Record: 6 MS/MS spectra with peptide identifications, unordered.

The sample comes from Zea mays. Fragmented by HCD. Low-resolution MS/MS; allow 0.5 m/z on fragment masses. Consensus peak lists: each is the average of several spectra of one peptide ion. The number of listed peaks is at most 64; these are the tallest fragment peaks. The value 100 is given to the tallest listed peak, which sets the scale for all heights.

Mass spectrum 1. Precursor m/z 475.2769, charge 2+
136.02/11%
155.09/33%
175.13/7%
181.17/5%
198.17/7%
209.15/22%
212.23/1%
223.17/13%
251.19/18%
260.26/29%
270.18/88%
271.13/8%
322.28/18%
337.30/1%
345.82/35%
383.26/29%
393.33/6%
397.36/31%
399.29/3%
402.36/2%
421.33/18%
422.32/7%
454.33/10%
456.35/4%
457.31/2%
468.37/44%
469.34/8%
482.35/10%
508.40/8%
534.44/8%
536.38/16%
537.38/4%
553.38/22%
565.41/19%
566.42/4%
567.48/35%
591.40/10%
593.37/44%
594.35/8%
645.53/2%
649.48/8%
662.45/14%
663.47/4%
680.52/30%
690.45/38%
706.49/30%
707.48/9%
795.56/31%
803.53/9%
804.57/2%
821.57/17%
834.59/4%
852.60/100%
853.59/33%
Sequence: PGDLVAHIK, 0.99
Bond coverage: 8 of 8
Fragment matches:
852.60,y8
270.18,b3
468.37,y4
690.45,b7
567.48,y5
345.82,b7++
155.09,b2
853.59,y8 isotope
397.36,y3
795.56,y7
680.52,y6
260.26,y2
383.26,b4
553.38,b6
482.35,b5
454.33,a5
803.53,b8
469.34,y4 isotope
834.59,y8-H2O
804.57,b8 isotope

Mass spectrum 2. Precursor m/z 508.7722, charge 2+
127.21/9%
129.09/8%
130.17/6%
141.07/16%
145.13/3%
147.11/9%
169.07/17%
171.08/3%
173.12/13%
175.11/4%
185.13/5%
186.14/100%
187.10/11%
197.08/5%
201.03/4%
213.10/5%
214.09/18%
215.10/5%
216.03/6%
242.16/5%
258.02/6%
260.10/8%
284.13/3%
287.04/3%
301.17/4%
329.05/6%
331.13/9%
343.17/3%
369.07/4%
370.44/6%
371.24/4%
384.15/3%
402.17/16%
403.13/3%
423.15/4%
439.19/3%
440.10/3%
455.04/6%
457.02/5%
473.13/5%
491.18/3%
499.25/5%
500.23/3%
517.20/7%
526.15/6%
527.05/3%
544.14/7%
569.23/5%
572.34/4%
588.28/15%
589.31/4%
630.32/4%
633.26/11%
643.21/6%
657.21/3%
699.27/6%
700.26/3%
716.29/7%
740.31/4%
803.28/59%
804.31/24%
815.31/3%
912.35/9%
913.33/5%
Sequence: NVSQADAALK, 0.99
Bond coverage: 8 of 9
Fragment matches:
186.14,a2
803.28,y8
804.31,y8 isotope
214.09,b2
402.17,y4
588.28,y6
331.13,y3
147.11,y1
260.10,y2
129.09,y1-H2O
716.29,y7
517.20,y5
699.27,y7-NH3
499.25,y5-H2O
242.16,y2-H2O
197.08,b2-NH3
740.31,b8-NH3
301.17,b3
589.31,y6 isotope
384.15,y4-H2O
284.13,b3-NH3
403.13,y4 isotope
700.26,y7-NH3 isotope

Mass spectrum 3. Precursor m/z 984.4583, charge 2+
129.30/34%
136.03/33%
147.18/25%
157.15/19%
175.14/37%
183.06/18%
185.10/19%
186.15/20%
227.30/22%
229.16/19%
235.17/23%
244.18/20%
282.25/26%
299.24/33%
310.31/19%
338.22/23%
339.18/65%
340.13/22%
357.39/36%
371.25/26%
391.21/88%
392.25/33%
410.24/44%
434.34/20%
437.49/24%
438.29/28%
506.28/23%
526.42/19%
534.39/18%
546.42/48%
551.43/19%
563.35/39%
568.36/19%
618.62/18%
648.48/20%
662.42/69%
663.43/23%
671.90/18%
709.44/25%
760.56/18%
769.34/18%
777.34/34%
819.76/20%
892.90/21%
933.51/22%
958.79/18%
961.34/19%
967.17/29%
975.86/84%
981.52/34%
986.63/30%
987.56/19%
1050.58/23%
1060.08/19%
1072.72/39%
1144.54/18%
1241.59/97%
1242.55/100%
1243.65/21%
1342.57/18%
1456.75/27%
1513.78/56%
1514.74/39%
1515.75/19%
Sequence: QGLGVGGGTPYGFDVGN(deam)SER, 0.99
Bond coverage: 14 of 19
Fragment matches:
1241.59,y11
391.21,y3
975.86,p-H2O++
662.42,y6
339.18,b4-NH3
1513.78,y15
563.35,y5
1514.74,y15 isotope
175.14,y1
777.34,y7
981.52,y9
299.24,b3
136.03,Imm-Y
438.29,b5-NH3
1456.75,y14
282.25,b3-NH3
709.44,b9-H2O
506.28,y4
338.22,b4-H2O
663.43,y6 isotope
186.15,b2
551.43,b7-H2O
157.15,y1-H2O
1144.54,y10
1342.57,y12
671.90,y12++

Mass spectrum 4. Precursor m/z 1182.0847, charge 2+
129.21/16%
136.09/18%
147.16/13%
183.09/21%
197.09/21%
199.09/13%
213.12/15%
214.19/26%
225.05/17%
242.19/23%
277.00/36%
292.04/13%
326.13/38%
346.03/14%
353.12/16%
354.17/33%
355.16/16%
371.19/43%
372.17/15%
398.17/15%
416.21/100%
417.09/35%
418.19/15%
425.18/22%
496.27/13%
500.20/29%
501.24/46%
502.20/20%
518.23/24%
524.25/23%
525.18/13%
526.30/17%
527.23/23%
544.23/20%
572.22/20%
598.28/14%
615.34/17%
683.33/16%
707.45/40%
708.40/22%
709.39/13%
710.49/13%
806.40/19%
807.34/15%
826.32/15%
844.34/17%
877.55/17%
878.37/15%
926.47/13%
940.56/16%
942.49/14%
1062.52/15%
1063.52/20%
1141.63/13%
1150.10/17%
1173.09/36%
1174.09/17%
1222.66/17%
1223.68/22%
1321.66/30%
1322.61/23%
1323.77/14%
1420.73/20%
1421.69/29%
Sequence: QLEM(ox)PIDVVVC(cam)N(deam)AAVYQPTAK, 0.90; else Q(deam)LEM(ox)PIDVVVC(cam)NAAVYQPTAK, 0.10
The peaks do not settle the modification site.
Bond coverage: 14 of 20
Fragment matches for the leading candidate:
416.21,y4
501.24,b4-NH3
371.19,b3
707.45,y6
1173.09,p-H2O++
417.09,y4 isotope
354.17,b3-NH3
1421.69,y13
500.20,b4-H2O
214.19,a2
518.23,b4
242.19,b2
1322.61,y12
1223.68,y11
708.40,y6 isotope
502.20,b4-NH3 isotope
1063.52,y10
544.23,y5
806.40,y7
136.09,Imm-Y
877.55,y8
225.05,b2-NH3
526.30,y5-H2O
615.34,b5
353.12,b3-H2O
372.17,b3 isotope
826.32,b7-NH3
1323.77,y12 isotope
598.28,b5-NH3
942.49,b8
147.16,y1

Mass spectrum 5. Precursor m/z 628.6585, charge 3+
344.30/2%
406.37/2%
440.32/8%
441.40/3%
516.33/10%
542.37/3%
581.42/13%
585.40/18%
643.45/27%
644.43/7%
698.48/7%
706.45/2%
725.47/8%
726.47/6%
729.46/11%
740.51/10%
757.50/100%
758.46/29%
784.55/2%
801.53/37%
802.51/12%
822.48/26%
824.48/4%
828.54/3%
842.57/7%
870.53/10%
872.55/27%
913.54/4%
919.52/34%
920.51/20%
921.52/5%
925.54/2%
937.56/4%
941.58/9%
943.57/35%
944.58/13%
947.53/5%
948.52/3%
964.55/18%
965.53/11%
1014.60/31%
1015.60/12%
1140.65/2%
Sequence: REATANNLAAAGYTGYLK, 0.90
Bond coverage: 8 of 17
Fragment matches:
757.50,b7
801.53,y7
943.57,y9
1014.60,y10
758.46,b7 isotope
872.55,y8
643.45,b6
581.42,y5
944.58,y9 isotope
1015.60,y10 isotope
802.51,y7 isotope
729.46,a7
870.53,b8
740.51,b7-NH3
941.58,b9
440.32,b4-H2O
644.43,b6 isotope
842.57,a8
542.37,b11++
784.55,y7-NH3
925.54,y9-H2O
406.37,y3-NH3
1140.65,b12

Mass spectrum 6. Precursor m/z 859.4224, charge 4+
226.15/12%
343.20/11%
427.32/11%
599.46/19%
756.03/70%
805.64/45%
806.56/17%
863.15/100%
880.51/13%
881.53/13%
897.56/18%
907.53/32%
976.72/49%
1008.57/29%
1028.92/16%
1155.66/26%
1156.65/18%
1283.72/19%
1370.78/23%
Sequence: REAEGSHIM(ox)LGAQNVDLNLSGAFTGETSAAMLK, 0.90
Bond coverage: 11 of 32
Fragment matches:
863.15,b16++
756.03,b14++
976.72,b18++
805.64,b15++
907.53,y9
1008.57,y10
1155.66,y11
1370.78,y14
599.46,b11++
1283.72,y13
1156.65,y11 isotope
880.51,b8